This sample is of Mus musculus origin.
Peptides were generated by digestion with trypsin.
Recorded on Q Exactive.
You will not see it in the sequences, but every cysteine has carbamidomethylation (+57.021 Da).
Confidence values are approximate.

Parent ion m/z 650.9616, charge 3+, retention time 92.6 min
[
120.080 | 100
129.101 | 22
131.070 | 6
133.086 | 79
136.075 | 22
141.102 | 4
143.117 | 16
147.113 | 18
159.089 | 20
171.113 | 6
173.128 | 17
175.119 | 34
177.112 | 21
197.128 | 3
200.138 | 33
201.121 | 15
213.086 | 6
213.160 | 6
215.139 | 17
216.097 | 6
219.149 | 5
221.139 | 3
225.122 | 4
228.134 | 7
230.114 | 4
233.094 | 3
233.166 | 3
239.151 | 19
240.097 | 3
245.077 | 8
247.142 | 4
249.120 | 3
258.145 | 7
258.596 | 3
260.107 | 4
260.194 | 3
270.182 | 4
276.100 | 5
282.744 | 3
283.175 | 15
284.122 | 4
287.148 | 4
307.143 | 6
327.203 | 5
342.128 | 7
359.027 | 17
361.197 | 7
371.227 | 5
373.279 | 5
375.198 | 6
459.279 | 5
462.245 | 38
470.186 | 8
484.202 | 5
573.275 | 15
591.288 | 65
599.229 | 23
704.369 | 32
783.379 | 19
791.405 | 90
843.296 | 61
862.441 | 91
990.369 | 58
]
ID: DPEGAEDEFVASIETWR
Probability correct: 0.99
Close rivals: -
Mods: none | Calculated mass: 1949.8643 Da | Precursor mass error: -0.7 ppm | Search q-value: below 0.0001 | Taxon: Mus musculus | Residues the ladder does not order: D1-P2, G4-A5, D7-E8
Marked peaks: Imm-F 120.08, internal-VA-CO 143.12, Imm-W 159.09, internal-VA 171.11, internal-SI-CO 173.13, y1 175.12, internal-SI 201.12, b2 213.09, internal-FV-CO 219.15, internal-ED 245.08, internal-FV 247.14, internal-VAS 258.15, internal-PEG 284.12, b3 342.13, y2 361.20, internal-VASI 371.23, y3 462.25, b5 470.19, internal-PEGAE 484.20, y4-H2O 573.28, y4 591.29, b6 599.23, y5 704.37, y6 791.41, b8 843.30, y7 862.44, b9 990.37